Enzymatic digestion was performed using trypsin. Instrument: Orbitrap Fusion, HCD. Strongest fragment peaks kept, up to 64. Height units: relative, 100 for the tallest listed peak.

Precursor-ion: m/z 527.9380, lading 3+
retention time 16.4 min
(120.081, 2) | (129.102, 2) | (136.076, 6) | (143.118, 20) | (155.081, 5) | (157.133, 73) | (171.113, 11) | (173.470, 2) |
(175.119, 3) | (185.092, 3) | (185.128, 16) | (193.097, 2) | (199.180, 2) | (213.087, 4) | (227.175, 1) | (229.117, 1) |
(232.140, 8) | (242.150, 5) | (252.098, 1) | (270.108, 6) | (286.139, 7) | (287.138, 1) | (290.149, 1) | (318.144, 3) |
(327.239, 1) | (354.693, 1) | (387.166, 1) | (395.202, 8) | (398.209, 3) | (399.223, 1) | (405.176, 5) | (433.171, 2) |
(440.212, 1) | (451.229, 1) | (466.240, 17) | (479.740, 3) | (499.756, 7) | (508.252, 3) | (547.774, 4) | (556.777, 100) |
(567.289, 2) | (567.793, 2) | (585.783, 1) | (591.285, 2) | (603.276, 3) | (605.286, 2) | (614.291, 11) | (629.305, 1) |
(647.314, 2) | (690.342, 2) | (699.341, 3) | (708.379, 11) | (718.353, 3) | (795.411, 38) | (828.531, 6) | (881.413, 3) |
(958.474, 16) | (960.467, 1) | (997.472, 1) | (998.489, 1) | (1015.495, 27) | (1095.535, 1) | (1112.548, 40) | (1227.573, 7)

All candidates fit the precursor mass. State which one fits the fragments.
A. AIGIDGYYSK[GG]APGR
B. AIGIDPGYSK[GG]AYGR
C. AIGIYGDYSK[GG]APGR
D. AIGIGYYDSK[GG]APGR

Answer B: AIGIDPGYSK[GG]AYGR.

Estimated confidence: secure
Labelled peaks:
- 556.78: y9++
- 157.13: a2
- 1112.55: y9
- 795.41: y6
- 1015.50: y8
- 143.12: internal-IG-CO
- 466.24: y4
- 958.47: y7
- 185.13: b2
- 171.11: internal-IG
- 708.38: y5
- 614.29: y10++
- 395.20: y3
- 232.14: y2
- 286.14: internal-GID
- 1227.57: y10
- 136.08: Y immonium
- 270.11: internal-DPG
- 242.15: b3
- 155.08: internal-PG
- 405.18: internal-PGYS
- 547.77: y9-H2O++
- 213.09: internal-DP
- 508.25: y8++
- 175.12: y1
- 479.74: y7++
- 185.09: internal-DP-CO
- 318.14: internal-PGY
- 398.21: y6++
- 699.34: y12++
- 718.35: internal-PGYSK[GG]A
- 605.29: y10-H2O++
- 647.31: internal-PGYSK[GG]
- 690.34: y12-H2O++
- 433.17: internal-DPGY
- 229.12: internal-ID
- 399.22: internal-IGID
- 354.69: y5++